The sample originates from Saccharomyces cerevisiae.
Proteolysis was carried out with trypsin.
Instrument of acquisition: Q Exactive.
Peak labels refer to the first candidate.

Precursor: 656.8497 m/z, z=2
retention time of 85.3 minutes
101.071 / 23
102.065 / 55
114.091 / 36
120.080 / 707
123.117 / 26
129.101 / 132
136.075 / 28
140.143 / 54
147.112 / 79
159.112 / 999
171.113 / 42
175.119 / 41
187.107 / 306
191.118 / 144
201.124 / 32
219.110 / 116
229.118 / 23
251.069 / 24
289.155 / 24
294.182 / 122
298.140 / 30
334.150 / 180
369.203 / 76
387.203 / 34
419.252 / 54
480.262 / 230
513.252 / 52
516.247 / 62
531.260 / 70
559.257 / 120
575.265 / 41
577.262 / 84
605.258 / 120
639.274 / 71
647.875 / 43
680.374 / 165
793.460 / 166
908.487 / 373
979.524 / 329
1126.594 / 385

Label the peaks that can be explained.
147.112 [y1+] | 294.182 [y2+] | 480.262 [y3+] | 680.374 [y5+] | 793.460 [y6+] | 908.487 [y7+] | 979.524 [y8+] | 1126.594 [y9+] | 187.107 [b2+] | 129.101 [y1-H2O+] | 387.203 [b4-H2O+] | 159.112 [a2+] | 201.124 [internal LS] | 229.118 [internal DL] | 120.080 [imm(F)]

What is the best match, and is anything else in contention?
SVFADLSLWFK [confident, 99%]

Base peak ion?
The peak at m/z 159.112 belongs to a2+, i.e. the first 2 residues (SV), charge 1+, minus CO.